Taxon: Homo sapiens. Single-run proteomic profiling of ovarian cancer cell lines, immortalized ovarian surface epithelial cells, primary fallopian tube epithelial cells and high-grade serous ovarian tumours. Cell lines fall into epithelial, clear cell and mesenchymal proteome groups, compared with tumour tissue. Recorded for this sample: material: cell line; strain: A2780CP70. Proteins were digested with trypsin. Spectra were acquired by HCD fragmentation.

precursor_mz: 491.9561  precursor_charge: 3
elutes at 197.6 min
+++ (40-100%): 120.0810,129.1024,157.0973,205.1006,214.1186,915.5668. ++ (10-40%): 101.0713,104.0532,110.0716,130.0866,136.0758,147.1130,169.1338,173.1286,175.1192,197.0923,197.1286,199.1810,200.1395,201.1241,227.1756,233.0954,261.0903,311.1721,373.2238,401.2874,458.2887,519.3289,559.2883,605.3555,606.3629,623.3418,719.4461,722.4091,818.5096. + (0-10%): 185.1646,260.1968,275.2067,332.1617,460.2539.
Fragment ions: 147.1130 y1 +K, 275.2067 y2 +K, 519.3289 y4 +PF, 606.3629 y5 +S, 719.4461 y6 +I, 818.5096 y7 +V, 915.5668 y8 +P, 458.2887 y8²⁺, 233.0954 b2 +TM, 332.1617 b3 +V, 559.2883 b5 +NL, 129.1024 y1-H2O, 130.0866 y1-NH3, 205.1006 a2, 169.1338 internal PV-CO, 173.1286 internal IS-CO, 197.1286 internal PV, 201.1241 internal IS, 214.1186 internal VN, 373.2238 internal PFK, 460.2539 internal SPFK, 104.0532 imm M, 120.0810 imm F
Call: TMVNLPVISPFKK (very strong)
Theoretical neutral mass: 1472.8425 Da | Matched intensity: 66% | Bonds covered: 9 of 12 | Protein: Inositol-trisphosphate 3-kinase A (ITPKA, P23677) | Residues: 172-184 | Taxon: Homo sapiens | Observed mass: 1472.846 Da | Stretches of unproven order: T1-M2, N4-L5, P10-F11